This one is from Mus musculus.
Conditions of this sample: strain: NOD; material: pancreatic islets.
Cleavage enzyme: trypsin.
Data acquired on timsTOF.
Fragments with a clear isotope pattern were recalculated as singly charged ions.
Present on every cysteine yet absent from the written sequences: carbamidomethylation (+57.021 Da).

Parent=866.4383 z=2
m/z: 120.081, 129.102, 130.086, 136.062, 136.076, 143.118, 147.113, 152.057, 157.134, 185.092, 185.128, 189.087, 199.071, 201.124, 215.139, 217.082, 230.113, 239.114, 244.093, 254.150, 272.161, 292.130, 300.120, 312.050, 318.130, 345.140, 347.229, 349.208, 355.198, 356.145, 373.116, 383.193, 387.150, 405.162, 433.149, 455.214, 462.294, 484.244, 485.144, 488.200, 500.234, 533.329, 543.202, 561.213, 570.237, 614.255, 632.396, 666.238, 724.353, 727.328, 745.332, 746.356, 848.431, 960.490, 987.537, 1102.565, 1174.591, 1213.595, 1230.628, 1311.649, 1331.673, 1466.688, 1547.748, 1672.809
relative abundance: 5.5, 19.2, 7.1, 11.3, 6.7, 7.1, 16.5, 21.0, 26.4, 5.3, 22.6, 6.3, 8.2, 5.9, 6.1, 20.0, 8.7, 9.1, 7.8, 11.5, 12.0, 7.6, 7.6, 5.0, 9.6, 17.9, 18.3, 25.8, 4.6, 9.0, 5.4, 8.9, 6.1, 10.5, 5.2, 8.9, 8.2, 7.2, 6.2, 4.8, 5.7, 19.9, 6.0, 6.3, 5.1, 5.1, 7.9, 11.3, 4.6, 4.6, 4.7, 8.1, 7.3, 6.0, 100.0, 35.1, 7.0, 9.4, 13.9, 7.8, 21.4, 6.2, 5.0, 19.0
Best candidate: ALSETQDPEEVSVTVK
Certainty: very strong
Modifications: none
Molecular formula: C73H122N18O30
Monoisotopic mass: 1730.8574 Da
Bond coverage: 10 of 15
Precursor neutral mass: 1730.862 Da
Residues whose order the peaks leave open: A1-L2, P8-E10, S12-V13, T14-V15
Annotation:
147.113,y1
347.229,y3
533.329,y5
632.396,y6
987.537,y9
1102.565,y10
1230.628,y11
1331.673,y12
1547.748,y14
185.128,b2
272.161,b3
745.332,b7
129.102,y1-H2O
130.086,y1-NH3
1213.595,y11-NH3
254.150,b3-H2O
383.193,b4-H2O
484.244,b5-H2O
727.328,b7-H2O
157.134,a2
189.087,int(SE-CO)
199.071,int(SE-H2O)
201.124,int(LS)
217.082,int(SE)
230.113,int(TQ)
244.093,int(QD)
300.120,int(SET-H2O)
318.130,int(SET)
345.140,int(TQD)
356.145,int(PEE)
455.214,int(PEEV)